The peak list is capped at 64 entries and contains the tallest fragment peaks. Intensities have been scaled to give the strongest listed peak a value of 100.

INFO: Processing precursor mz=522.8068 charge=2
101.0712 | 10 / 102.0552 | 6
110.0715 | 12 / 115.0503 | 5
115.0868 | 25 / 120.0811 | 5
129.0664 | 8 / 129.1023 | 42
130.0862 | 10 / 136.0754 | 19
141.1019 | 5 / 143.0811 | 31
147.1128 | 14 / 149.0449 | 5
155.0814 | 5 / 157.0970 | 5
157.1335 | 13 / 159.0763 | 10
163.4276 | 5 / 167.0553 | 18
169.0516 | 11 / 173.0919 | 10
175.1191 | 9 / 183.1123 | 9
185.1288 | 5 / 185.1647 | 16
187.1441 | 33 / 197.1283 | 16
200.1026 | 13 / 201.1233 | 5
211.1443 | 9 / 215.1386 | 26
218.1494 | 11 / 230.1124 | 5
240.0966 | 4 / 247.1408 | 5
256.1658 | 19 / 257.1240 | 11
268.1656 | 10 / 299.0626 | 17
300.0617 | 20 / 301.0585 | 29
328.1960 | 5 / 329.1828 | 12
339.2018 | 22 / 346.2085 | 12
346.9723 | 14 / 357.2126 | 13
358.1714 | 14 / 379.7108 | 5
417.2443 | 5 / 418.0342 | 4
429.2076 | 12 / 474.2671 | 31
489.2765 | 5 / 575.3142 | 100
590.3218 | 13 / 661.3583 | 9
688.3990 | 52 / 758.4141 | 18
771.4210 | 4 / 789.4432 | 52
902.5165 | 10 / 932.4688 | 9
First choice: AALTITGAQAK [very high, 99%]
Elemental formula: C45H81N13O15; Calculated monoisotopic mass: 1043.5975 Da; Mass error: +1.5 ppm; Intensity explained: 65%; Precursor neutral mass: 1043.599 Da; Order taken from the database: none
Fragment matches:
immonium Q 101.07
a2 115.09
int. GA 129.07
y1-H2O 129.10
y1-NH3 130.09
b2 143.08
y1 147.11
int. AL-CO 157.13
int. TG 159.08
int. AL 185.13
int. LT-CO 187.14
int. LT-H2O 197.13
int. AQ 200.10
y2-NH3 201.12
int. LT 215.14
y2 218.15
int. TGA 230.11
b3 256.17
int. GAQ 257.12
y3-H2O 328.20
y3-NH3 329.18
b4-H2O 339.20
y3 346.21
b4 357.21
int. TGAQ 358.17
y4 417.24
y5 474.27
y6 575.31
y7 688.40
y8 789.44

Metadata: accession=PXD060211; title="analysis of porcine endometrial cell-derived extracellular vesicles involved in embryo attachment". organism=Sus scrofa domesticus. Recorded for this sample: strain: primary endometrial cells; material: extracellular vesicles from cell culture medium; medium: DMEM without fetal bovine serum. Proteolytic enzyme: trypsin. Data were collected on Q Exactive.